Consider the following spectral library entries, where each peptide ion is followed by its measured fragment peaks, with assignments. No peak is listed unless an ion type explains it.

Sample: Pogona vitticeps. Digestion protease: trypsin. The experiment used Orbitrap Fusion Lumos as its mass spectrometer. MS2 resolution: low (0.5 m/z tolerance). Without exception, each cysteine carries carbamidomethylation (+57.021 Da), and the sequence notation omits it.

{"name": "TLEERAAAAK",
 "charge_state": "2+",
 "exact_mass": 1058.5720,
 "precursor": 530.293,
 "mzs": [187.2, 200.3, 215.2, 218.2, 289.3, 344.2, 358.8, 423.4, 431.3, 480.0, 521.6, 570.3, 587.4, 629.3, 699.4, 716.5, 717.4, 743.5, 771.4, 814.5, 827.5, 842.5, 845.4, 885.5, 895.5, 913.5, 958.5],
 "intensities": [40, 4, 16, 16, 6, 3, 11, 11, 3, 18, 20, 5, 8, 6, 10, 22, 2, 4, 19, 12, 18, 60, 86, 26, 4, 100, 6],
 "ion": ["a2", "y2-18", "b2", "y2", "y3", "b3", "y7^2+", "y8^2+", "y5", "y9^2+", "prec-18^2+", "y6-17", "y6", "b5", "y7-17", "y7", "y7 isotope", "a7", "b7", "a8", "y8-18", "b8", "y8", "a9", "b9-18", "b9", "y9"]}
Match probability: 0.99

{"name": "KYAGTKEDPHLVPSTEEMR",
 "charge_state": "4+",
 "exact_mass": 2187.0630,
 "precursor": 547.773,
 "mzs": [377.0, 425.7, 435.4, 447.6, 496.0, 564.7, 620.9, 648.3, 665.4, 670.5, 752.4, 770.4, 831.4, 849.4, 893.5, 948.5, 1061.5],
 "intensities": [22, 53, 12, 47, 9, 84, 24, 18, 29, 42, 25, 7, 10, 100, 14, 13, 9],
 "ion": ["y6^2+ or b10^3+", "y7^2+", "y3", "b12^3+ or b8^2+", "b9^2+", "b10^2+", "b11^2+", "y11^2+ or y5-17", "y5", "b12^2+", "y6", "y13^2+", "y7-18", "y7", "b8", "y8", "y9"]}
Match probability: 0.99

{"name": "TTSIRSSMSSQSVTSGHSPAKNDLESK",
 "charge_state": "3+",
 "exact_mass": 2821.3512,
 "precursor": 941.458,
 "mzs": [234.2, 705.4, 736.0, 833.4, 911.2, 935.7, 995.5, 1001.6, 1071.6, 1088.6, 1116.6, 1132.8, 1174.1, 1253.6, 1295.4, 1352.7, 1470.8, 1597.8],
 "intensities": [8, 11, 11, 13, 35, 100, 10, 29, 20, 27, 14, 14, 34, 9, 28, 14, 17, 21],
 "ion": ["y2", "y6", "y14^2+", "y7", "b18^2+", "prec-18^3+", "b20^2+", "y9", "y10-17", "y10", "b22^2+", "y22^2+", "b23^2+", "b12", "b25^2+", "b13", "y14", "b16"]}
Match probability: 0.99

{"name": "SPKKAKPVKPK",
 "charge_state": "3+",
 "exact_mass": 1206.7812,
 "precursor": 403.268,
 "mzs": [157.1, 185.1, 226.2, 244.2, 284.8, 313.2, 320.9, 372.4, 374.5, 397.5, 441.3, 448.5, 471.4, 483.0, 512.4, 561.0, 568.4, 569.5, 640.4, 696.5, 767.5, 836.5, 895.7],
 "intensities": [21, 24, 34, 39, 83, 14, 67, 23, 82, 97, 14, 25, 19, 37, 75, 31, 100, 7, 17, 5, 15, 8, 10],
 "ion": ["a2 or b3^2+", "b2", "y2-18", "y2", "y5^2+", "b3", "b6^2+", "y3", "y10^3+", "prec-18^3+", "b4", "y8^2+", "y4", "b9^2+", "y9^2+ or b5", "y10^2+", "y5", "y5 isotope", "b6", "y6", "y7", "b8", "y8"]}
Match probability: 0.99

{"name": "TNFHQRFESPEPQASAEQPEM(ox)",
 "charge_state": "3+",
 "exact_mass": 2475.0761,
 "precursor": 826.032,
 "mzs": [166.1, 199.2, 277.2, 295.1, 374.2, 392.2, 628.3, 687.5, 799.8, 835.6, 879.2, 905.5, 914.6, 978.8, 1043.2, 1060.6, 1103.5, 1129.5, 1147.5, 1156.2, 1373.6, 1598.8, 1669.8],
 "intensities": [19, 9, 11, 9, 12, 100, 13, 37, 21, 48, 31, 30, 30, 29, 93, 37, 9, 25, 37, 18, 93, 12, 8],
 "ion": ["y1", "b2-17", "y2-18", "y2", "y3-18", "y3", "b5", "b11^2+", "b13^2+", "b14^2+", "b15^2+", "b16-18^2+", "b16^2+", "b17^2+", "b18^2+", "b8", "y10", "b9-18", "b9", "b20^2+", "b11", "b13", "b14"]}
Match probability: 0.99